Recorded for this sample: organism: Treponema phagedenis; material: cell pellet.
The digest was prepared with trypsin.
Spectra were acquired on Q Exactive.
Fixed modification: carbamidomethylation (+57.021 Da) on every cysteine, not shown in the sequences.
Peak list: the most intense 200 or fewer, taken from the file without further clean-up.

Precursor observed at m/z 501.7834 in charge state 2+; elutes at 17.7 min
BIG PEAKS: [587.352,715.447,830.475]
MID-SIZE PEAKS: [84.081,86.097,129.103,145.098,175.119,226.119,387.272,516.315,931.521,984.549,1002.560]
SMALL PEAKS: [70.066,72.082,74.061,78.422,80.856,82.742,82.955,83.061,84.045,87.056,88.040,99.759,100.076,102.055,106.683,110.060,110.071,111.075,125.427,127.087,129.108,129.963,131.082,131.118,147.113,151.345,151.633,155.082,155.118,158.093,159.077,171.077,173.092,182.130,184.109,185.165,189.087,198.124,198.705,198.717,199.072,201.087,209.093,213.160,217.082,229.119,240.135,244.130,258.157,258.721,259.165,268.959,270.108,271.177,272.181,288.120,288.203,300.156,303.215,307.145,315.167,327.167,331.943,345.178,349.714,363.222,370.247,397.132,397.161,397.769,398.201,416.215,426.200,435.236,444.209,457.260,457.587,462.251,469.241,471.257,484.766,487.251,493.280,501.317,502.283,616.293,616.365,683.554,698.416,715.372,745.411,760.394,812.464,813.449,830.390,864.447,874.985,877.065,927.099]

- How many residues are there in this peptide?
  9 residues long.

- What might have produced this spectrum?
  ATDKAEVIR
Assignment confidence: 99%

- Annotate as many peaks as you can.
  175.119	y1
288.203	y2
387.272	y3
516.315	y4
587.352	y5
715.447	y6
830.475	y7
931.521	y8
173.092	b2
288.120	b3
416.215	b4
487.251	b5
244.130	b5++
616.293	b6
158.093	y1-NH3
271.177	y2-NH3
370.247	y3-NH3
698.416	y6-NH3
349.714	y6-NH3++
812.464	y7-H2O
813.449	y7-NH3
457.260	y8-H2O++
155.082	b2-H2O
270.108	b3-H2O
398.201	b4-H2O
469.241	b5-H2O
145.098	a2
1002.560	p
185.165	int. VI-CO
189.087	int. TD-CO
199.072	int. TD-H2O
201.087	int. AE
213.160	int. VI
217.082	int. TD
229.119	int. EV
300.156	int. AEV
315.167	int. DKA
327.167	int. TDK-H2O
345.178	int. TDK
444.209	int. DKAE
72.082	immonium V
74.061	immonium T
84.045	immonium E-H2O
84.081	immonium K-NH3
86.097	immonium L/I
88.040	immonium D
102.055	immonium E
272.181	y2-NH3 isotope